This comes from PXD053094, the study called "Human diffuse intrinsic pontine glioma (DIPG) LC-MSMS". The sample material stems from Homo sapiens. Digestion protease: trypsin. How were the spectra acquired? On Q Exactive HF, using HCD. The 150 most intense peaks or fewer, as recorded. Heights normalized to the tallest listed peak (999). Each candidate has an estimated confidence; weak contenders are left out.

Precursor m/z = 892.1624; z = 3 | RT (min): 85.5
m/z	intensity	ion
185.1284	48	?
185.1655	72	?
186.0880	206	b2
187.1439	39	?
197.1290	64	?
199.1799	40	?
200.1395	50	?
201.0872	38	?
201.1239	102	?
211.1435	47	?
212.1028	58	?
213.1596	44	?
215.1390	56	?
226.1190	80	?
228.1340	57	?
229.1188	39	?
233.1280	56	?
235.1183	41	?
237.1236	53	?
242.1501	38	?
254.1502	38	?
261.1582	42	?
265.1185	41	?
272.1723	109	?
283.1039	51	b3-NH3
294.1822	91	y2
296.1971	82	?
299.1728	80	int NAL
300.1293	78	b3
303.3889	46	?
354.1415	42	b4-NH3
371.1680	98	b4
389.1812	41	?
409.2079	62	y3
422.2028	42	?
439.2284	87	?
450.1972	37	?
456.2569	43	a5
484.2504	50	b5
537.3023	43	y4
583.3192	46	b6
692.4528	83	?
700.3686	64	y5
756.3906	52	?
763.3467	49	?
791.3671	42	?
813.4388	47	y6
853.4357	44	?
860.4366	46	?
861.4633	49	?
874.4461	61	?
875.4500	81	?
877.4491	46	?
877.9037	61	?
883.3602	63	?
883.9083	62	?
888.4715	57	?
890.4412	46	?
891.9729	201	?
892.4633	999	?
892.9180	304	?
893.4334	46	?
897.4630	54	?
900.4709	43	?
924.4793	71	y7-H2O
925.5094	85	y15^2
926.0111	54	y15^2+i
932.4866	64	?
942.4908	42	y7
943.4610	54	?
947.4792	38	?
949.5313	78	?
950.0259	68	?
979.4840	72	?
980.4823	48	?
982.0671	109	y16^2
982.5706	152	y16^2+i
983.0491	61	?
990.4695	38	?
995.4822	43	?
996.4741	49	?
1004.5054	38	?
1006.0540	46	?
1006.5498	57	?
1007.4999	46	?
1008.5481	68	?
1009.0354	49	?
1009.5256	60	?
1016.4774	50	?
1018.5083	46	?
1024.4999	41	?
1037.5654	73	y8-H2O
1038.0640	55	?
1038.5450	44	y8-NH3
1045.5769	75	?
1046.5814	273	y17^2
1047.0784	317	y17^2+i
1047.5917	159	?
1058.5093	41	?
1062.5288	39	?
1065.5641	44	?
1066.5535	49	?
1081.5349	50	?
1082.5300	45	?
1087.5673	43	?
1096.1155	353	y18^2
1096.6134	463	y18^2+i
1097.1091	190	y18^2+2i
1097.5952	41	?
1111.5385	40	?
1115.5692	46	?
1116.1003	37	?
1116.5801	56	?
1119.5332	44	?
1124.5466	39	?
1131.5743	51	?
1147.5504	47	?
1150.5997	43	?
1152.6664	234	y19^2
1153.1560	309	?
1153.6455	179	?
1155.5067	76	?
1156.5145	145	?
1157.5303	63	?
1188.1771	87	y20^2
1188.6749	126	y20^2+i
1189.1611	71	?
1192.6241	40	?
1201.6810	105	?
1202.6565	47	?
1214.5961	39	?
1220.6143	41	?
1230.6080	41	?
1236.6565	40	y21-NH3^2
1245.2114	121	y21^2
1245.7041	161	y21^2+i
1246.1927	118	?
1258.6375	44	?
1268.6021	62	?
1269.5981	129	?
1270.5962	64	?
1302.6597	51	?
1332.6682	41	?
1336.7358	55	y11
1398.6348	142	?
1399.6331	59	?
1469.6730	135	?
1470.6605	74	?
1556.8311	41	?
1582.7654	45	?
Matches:
1. GQNALVELQTQRPIALELYKDFK - high, 99%
Modifications: none; Theoretical neutral mass: 2673.4490 Da; Share of listed intensity explained: 33%; Backbone bonds with an ion: 14 of 22; Source protein: HBS1-like protein (HBS1L, Q9Y450); Position in protein: 638-660; Organism: Homo sapiens; Residues the ladder does not order: G1-Q2, Q9-R12, P13-L16, F22-K23